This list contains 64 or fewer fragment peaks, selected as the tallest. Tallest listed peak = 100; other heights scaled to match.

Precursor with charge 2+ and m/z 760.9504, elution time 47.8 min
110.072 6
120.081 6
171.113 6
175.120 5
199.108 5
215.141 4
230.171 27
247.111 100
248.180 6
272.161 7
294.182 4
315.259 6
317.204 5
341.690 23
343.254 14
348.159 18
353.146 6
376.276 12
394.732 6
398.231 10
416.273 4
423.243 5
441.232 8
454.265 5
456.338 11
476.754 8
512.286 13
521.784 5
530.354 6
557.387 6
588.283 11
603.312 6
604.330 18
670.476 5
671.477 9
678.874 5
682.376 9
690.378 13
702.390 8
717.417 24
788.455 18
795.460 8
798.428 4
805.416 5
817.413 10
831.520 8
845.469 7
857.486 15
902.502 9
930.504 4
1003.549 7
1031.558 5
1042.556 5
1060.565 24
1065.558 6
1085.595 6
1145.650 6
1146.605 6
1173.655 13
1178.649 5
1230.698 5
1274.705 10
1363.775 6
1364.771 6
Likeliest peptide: [TMT6plex]-LIFIDC[Carbamidomethyl]PGK[TMT6plex] [90%]
Modified residues: a TMT 6/10/11-plex tag on the N-terminus, carbamidomethylation on C6 and a TMT 6/10/11-plex tag on K9; Formula: C65[13C]8H119N13[15N]2O17S; Explained intensity: 19%; Cleavages seen: 6 of 8; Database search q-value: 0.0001; Species: Rattus norvegicus; Residues whose order the peaks leave open: F3-I4, P7-G8
Explained peaks:
ion	m/z
tag ion	230.171
b1	343.254
y4	690.378
y1	376.276
b2	456.338
b5	831.520
y7	1065.558
immonium F	120.081
a1	315.259
y3	530.354
y5	805.416
y8	1178.649
y2-NH3	416.273

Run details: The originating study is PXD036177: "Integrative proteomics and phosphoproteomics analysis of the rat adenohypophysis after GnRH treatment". The biological source of the sample is Rattus norvegicus. Sample conditions: material: adenohypophysis; multiplexed conditions: negative control and GnRH (gonadorelin) treated. Proteolytic enzyme: trypsin. Fragmentation: HCD; instrument: Q Exactive HF.